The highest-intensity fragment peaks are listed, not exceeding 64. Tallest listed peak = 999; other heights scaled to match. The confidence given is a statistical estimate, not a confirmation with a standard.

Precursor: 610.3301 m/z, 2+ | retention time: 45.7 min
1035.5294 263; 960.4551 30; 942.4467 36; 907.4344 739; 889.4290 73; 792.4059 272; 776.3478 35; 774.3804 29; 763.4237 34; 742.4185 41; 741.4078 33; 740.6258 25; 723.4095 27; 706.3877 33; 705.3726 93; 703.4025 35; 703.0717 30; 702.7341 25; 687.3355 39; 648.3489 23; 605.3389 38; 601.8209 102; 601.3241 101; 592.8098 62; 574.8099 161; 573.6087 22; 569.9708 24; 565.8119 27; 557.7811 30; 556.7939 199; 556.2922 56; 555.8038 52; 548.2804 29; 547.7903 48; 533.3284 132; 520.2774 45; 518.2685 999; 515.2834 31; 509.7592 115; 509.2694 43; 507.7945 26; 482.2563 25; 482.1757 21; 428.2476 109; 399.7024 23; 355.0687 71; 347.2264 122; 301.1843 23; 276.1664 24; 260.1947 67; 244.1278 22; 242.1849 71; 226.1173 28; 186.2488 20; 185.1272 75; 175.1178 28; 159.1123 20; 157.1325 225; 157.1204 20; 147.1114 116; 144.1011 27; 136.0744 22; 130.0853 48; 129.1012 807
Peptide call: ALKN[+0.9840]SGDSVSLK
Chance of being right: 99%
Modified residues: deamidation on N4 | Chemical formula: C51H90N14O20 | Calculated monoisotopic mass: 1218.6456 Da | Intensity explained: 79% | Cleavages seen: 10 of 11 | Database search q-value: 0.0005 | Taxon: Enterocloster citroniae | Stretches of unproven order: S8-V9
Fragment annotation: 518.2685 is y10^2, 129.1012 is y1-H2O, 907.4344 is y9, 792.4059 is y8, 1035.5294 is y10, 157.1325 is a2, 574.8099 is y11^2, 533.3284 is y5, 347.2264 is y3, 147.1114 is y1, 509.7592 is y10-NH3^2, 428.2476 is b4, 601.8209 is p-NH3^2, 601.3241 is p-H2O^2, 705.3726 is y7, 185.1272 is b2, 889.4290 is y9-H2O, 242.1849 is y2-H2O, 260.1947 is y2, 130.0853 is y1-NH3, 509.2694 is y10-H2O^2, 687.3355 is b7, 942.4467 is b10-H2O, 515.2834 is b5, 960.4551 is b10, 774.3804 is y8-H2O, 565.8119 is y11-H2O^2, 648.3489 is y6, 244.1278 is int KN[+0.9840]

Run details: Recorded for this sample: material: cell lysate; treatment: vehicle (DMSO); time: 4 h. The proteins were cleaved with trypsin. MS used: Orbitrap Fusion.